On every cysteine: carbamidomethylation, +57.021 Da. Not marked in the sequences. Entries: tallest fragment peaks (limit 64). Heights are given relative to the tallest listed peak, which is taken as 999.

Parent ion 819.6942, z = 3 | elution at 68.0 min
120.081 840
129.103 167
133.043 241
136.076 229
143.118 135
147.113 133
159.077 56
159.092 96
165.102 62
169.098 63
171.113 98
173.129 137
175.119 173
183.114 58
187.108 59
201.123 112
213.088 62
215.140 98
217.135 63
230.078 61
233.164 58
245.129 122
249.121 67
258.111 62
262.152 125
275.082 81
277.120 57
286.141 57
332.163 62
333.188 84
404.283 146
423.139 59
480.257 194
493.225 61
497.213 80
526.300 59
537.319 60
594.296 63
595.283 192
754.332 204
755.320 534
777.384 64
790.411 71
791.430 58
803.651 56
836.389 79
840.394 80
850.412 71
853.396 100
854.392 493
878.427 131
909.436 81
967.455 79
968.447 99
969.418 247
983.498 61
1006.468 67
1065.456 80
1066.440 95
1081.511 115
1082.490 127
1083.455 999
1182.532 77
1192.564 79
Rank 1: FTTM(ox)PFLFCNVNDVCN(deam)FASR, probability 0.90; alternatively FTTMP(ox)FLFCNVNDVCN(deam)FASR, probability 0.10
Too few site-determining ions to place the modification firmly.
Molecular formula: C108H157N27O33S3
Theoretical neutral mass: 2456.0599 Da
Matched intensity: 58%
Cleavages seen: 12 of 19
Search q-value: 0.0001
Protein match: Collagen alpha-3(IV) chain (COL4A3, Q01955)
Peaks accounted for, taking the likeliest candidate: 1083.455 y(9); 120.081 immonium F; 755.320 y(6); 854.392 y(7); 969.418 y(8); 133.043 immonium C(cam); 480.257 y(4); 595.283 y(5); 175.119 y(1); 262.152 y(2); 245.129 y(2)-NH3; 1066.440 y(9)-NH3; 333.188 y(3); 275.082 CN internal; 1065.456 y(9)-H2O; 497.213 b(4); 836.389 b(7)-H2O; 1182.532 y(10); 790.411 b(7)-CH4SO; 249.121 b(2); 332.163 b(3)-H2O; 230.078 ND internal; 159.077 AS internal

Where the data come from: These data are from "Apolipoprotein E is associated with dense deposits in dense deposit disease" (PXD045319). The sample was taken from Homo sapiens. The proteins underwent trypsin digestion.